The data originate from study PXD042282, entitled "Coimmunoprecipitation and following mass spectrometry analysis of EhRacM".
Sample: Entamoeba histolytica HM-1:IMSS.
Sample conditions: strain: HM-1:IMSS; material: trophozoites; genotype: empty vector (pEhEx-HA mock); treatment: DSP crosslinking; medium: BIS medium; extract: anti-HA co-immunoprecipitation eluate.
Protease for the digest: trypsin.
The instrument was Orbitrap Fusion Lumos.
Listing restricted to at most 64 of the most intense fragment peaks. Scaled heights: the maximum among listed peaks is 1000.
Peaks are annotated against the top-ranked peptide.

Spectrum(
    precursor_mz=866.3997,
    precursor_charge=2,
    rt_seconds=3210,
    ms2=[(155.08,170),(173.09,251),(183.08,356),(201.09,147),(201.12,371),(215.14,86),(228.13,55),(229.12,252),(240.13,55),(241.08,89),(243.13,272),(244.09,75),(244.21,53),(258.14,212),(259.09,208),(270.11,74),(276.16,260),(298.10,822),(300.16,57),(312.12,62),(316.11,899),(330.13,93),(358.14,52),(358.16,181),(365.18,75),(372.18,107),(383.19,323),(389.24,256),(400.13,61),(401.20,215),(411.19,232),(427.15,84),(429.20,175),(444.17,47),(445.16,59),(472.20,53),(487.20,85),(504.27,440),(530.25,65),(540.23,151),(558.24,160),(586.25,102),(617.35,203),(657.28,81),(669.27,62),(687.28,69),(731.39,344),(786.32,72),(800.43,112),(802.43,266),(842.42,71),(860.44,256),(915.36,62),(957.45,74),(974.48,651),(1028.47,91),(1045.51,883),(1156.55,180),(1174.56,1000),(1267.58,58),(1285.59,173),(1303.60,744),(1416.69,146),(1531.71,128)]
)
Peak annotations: {"1174.56": "y10", "316.11": "b3", "1045.51": "y9", "298.10": "b3-H2O", "1303.60": "y11", "974.48": "y8", "504.27": "y4", "201.12": "internal DL-CO", "183.08": "b2-H2O", "731.39": "y6", "243.13": "internal LE", "276.16": "y2", "389.24": "y3", "860.44": "y7", "229.12": "internal DL", "173.09": "a2", "411.19": "b4-H2O", "401.20": "a4", "258.14": "y2-H2O", "259.09": "internal EE", "617.35": "y5", "358.16": "internal DLE", "1156.55": "y10-H2O", "429.20": "b4", "1285.59": "y11-H2O", "558.24": "b5", "540.23": "b5-H2O", "201.09": "b2", "1416.69": "y12", "1531.71": "y13", "372.18": "internal LEE", "330.13": "internal EEA", "241.08": "internal EE-H2O", "215.14": "internal LE-CO", "487.20": "internal DLEE", "244.09": "internal NE", "957.45": "y8-NH3", "842.42": "y7-H2O", "687.28": "b6", "530.25": "a5", "312.12": "internal EEA-H2O", "669.27": "b6-H2O", "300.16": "internal ADL", "228.13": "internal NL", "472.20": "internal ENLD", "358.14": "internal NEN", "444.17": "internal EEAN"}
Candidate sequences:
#1 EADLEEANENLDIEK [almost certain, 99%]
Mods: none
Formula: C71H114N18O32
Backbone bonds with an ion: 12 of 14
Protein: Myosin heavy chain (EHI_110180, C4LU72)
Protein positions: 1446-1460
Species: Entamoeba histolytica
Stretches of unproven order: E1-A2, E14-K15